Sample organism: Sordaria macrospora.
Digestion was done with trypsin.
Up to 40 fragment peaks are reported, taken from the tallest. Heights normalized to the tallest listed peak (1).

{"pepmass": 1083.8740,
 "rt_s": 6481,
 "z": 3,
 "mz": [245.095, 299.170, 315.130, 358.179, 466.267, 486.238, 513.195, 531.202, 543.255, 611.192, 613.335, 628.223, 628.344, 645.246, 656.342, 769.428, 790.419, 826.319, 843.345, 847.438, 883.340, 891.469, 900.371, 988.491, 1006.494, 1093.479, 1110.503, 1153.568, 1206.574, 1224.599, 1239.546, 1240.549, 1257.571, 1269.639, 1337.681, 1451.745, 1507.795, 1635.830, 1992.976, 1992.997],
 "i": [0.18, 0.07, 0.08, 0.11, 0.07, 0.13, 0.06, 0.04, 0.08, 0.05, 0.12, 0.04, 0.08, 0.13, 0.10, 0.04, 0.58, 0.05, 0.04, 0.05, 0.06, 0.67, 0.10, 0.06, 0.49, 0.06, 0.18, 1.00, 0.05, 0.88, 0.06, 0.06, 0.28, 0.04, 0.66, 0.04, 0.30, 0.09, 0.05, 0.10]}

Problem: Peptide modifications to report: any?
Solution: Yes. To be listed: oxidation on M14.

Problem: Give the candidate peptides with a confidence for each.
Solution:
* NAESENPTGPIFPM(ox)IQGILAFDTPYNGLAR (90%)

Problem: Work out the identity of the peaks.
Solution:
790.419,y7
891.469,y8 +T
1006.494,y9 +D
1153.568,y10 +F
1224.599,y11 +A
1337.681,y12 +L
1507.795,y14 +GI
315.130,b3 +NAE
531.202,b5 +SE
645.246,b6 +N
843.345,b8 +PT
900.371,b9 +G
1110.503,b11 +PI
1257.571,b12 +F
988.491,y9-H2O
513.195,b5-H2O
628.223,b6-NH3
826.319,b8-NH3
883.340,b9-NH3
1093.479,b11-NH3
1240.549,b12-NH3
245.095,int(PM(ox))
299.170,int(IQG)
358.179,int(PM(ox)I)
466.267,int(PTGPI)
486.238,int(PM(ox)IQ)
543.255,int(PM(ox)IQG)
613.335,int(PTGPIF)
656.342,int(PM(ox)IQGI)